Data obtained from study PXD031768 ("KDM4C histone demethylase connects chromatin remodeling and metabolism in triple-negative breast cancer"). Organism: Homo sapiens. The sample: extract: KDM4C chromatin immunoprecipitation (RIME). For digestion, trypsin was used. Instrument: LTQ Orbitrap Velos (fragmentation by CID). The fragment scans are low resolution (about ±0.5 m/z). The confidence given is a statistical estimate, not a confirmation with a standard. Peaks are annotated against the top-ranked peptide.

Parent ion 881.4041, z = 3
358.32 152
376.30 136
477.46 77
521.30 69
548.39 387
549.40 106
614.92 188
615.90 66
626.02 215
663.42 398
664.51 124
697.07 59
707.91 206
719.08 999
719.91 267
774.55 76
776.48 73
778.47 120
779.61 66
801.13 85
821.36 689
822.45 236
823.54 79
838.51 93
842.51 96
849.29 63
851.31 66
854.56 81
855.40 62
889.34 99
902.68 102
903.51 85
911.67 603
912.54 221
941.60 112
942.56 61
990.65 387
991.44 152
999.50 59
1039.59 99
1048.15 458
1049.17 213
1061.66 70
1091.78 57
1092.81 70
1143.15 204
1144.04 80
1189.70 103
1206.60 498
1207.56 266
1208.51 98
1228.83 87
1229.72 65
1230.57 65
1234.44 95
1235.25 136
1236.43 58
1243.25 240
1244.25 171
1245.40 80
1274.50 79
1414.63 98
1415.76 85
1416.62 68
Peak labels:
358.32 → b1 or y1-H2O
376.30 → y1
477.46 → y2
521.30 → b2
548.39 → y3
549.40 → y3 13C
614.92 → b9 2+ or y8 2+
663.42 → y4
664.51 → y4 13C
707.91 → y10 2+ or b11 2+
776.48 → y11 2+
778.47 → y5
779.61 → y5 13C
801.13 → b12 2+
821.36 → b5
822.45 → b5 13C
842.51 → b13-H2O 2+
851.31 → b13 2+
854.56 → y13 2+
911.67 → y14 2+
941.60 → y6
942.56 → y6 13C
990.65 → b15 2+
1048.15 → b16 2+
1061.66 → y17 2+
1143.15 → y18 2+
1414.63 → b11 or y10
Peptide: (tmt)-QYANDNGVDGEWTYDDATK(tmt) + a sodium ion in place of a proton (+21.982 Da) (site open)
Probability: 0.90
Protein: Immunoglobulin G-binding protein G (spg, P06654); Position in protein: 258-276